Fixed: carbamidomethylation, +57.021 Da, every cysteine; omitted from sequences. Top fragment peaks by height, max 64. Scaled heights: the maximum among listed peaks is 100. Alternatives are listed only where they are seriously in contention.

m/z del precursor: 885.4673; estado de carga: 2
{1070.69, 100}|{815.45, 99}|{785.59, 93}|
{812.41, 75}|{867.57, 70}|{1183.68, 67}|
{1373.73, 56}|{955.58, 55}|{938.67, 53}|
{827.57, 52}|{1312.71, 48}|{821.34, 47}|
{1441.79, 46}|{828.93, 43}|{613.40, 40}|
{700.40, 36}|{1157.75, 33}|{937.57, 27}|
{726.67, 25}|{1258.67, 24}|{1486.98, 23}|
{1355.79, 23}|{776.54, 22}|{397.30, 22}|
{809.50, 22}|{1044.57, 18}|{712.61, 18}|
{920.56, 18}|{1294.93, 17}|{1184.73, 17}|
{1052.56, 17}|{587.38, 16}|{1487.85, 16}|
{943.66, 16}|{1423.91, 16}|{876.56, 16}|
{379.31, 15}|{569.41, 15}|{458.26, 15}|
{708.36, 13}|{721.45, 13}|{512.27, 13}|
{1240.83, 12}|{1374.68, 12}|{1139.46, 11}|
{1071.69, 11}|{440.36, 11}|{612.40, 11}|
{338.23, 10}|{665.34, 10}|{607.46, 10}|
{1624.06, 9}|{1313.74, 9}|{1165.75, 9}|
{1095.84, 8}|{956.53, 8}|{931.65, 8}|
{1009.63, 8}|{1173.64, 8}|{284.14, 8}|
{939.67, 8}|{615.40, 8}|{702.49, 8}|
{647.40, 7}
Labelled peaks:
* 284.14 = y(2) +HK
* 397.30 = y(3) +L
* 512.27 = y(4) +D
* 613.40 = y(5) +T
* 827.57 = y(7) +TL
* 955.58 = y(8) +Q
* 1070.69 = y(9) +D
* 1183.68 = y(10) +L
* 1312.71 = y(11) +E
* 1441.79 = y(12) +E
* 721.45 = y(12) 2+
* 785.59 = y(13) 2+ +K
* 828.93 = y(14) 2+ +S
* 458.26 = b(4)
* 587.38 = b(5) +E
* 700.40 = b(6) +L
* 815.45 = b(7) +D
* 943.66 = b(8) +Q
* 1044.57 = b(9) +T
* 1157.75 = b(10) +L
* 1258.67 = b(11) +T
* 1373.73 = b(12) +D
* 812.41 = b(14) 2+ +LH
* 379.31 = y(3)-H2O
* 809.50 = y(7)-H2O
* 937.57 = y(8)-H2O
* 1052.56 = y(9)-H2O
* 1165.75 = y(10)-H2O
* 712.61 = y(12)-H2O 2+
* 776.54 = y(13)-H2O 2+
* 440.36 = b(4)-H2O
* 569.41 = b(5)-H2O
* 1355.79 = b(12)-H2O
* 876.56 = p-H2O 2+
* 956.53 = y(8) M+1
* 1071.69 = y(9) M+1
* 1184.73 = y(10) M+1
* 1313.74 = y(11) M+1
* 1374.68 = b(12) M+1
Sequence: ISKEELDQTLTDLHK
Estimated confidence: 99%
Modifications: none | Formula: C76H128N20O28 | Bond coverage: 14 of 14 | Stretches of unproven order: none

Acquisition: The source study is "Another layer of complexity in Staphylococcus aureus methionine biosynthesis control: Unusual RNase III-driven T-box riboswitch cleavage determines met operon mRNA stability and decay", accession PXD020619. Origin (species): Staphylococcus aureus subsp. aureus str. Newman. Sample details: strain: Newman; material: cells; medium: chemically defined medium without methionine; treatment: methionine addition after methionine deprivation; dose: 10 mM methionine. Protease used: trypsin. Fragments were measured at unit resolution, so match them within 0.5 m/z.